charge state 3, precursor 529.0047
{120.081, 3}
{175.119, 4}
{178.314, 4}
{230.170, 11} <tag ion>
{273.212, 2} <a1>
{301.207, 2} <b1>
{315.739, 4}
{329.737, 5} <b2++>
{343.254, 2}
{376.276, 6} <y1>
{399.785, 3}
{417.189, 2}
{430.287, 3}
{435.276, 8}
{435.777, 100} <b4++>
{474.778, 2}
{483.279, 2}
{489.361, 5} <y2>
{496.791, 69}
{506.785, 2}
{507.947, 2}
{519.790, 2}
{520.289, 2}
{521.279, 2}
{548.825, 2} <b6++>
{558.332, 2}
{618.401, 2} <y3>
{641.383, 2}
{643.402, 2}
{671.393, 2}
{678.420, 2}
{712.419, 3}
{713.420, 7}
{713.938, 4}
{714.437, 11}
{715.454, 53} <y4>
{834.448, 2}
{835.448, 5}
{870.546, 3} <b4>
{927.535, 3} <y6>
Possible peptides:
* (tmt)-AK(tmt)PDPELK(tmt): very strong
Molecular formula: C64[13C]12H128N13[15N]3O19 | Theoretical neutral mass: 1583.9855 Da | Precursor mass error: +4.2 ppm | Matched intensity: 55% | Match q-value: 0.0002 | Order not fixed by the main ion series: P3-D4

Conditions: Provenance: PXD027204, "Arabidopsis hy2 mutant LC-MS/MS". Species: Arabidopsis thaliana. Sample details: strain: Col-4; material: seedlings; genotype: wild type; medium: half-strength Murashige and Skoog, 1% sucrose, agar; fraction: 5. Proteins were cut into peptides with trypsin. Peptides were fragmented with HCD and the spectra were recorded on Orbitrap Fusion Lumos.